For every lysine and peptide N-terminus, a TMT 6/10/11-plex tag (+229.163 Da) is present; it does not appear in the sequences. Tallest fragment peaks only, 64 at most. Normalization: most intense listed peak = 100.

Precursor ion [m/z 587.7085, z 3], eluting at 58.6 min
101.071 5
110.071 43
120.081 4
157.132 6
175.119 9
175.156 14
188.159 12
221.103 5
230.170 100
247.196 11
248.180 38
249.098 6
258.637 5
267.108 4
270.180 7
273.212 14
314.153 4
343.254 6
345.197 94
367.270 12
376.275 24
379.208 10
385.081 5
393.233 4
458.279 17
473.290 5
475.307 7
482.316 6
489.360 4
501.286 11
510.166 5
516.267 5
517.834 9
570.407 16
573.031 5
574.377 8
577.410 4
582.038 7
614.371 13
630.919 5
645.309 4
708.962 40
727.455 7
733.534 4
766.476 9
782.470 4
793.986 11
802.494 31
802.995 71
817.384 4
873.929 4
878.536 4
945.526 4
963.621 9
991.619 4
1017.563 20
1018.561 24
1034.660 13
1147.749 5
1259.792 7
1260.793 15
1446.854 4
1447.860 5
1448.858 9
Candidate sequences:
1. N[+0.9840]GVIIATEKK 99%
Cleavages seen: 7 of 9; Protein match: Proteasome subunit alpha type-2 (PF3D7_0608500, C6KST3); Species: Plasmodium falciparum; Neutral mass: 1760.104 Da; Residues whose order the peaks leave open: G2-V3, T7-E8
Fragment ions: 230.170 -> cleaved tag, 270.180 -> int GVI, 345.197 -> b1+, 367.270 -> y2++, 376.275 -> y1+, 473.290 -> a3+, 482.316 -> y4++, 501.286 -> b3+, 517.834 -> y5++, 574.377 -> y6++, 582.038 -> p-NH3+++, 614.371 -> b4+, 630.919 -> y7++, 708.962 -> y9++, 727.455 -> b5+, 733.534 -> y2+, 963.621 -> y4+, 1034.660 -> y5+, 1147.749 -> y6+

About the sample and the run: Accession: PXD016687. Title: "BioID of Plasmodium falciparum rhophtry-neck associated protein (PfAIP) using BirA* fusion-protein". The analysed material came from Plasmodium falciparum. Experimental condition: material: schizont-infected erythrocytes; genotype: PfAIP-2xFKBP-GFP with mCherry-FRB-BirA* ligase; extract: streptavidin enrichment of biotinylated proteins; method: TMT labelling, nanoLC-MS/MS Q Exactive Plus, positive DDA; mixed samples: rapalog-treated and untreated. enzyme=trypsin.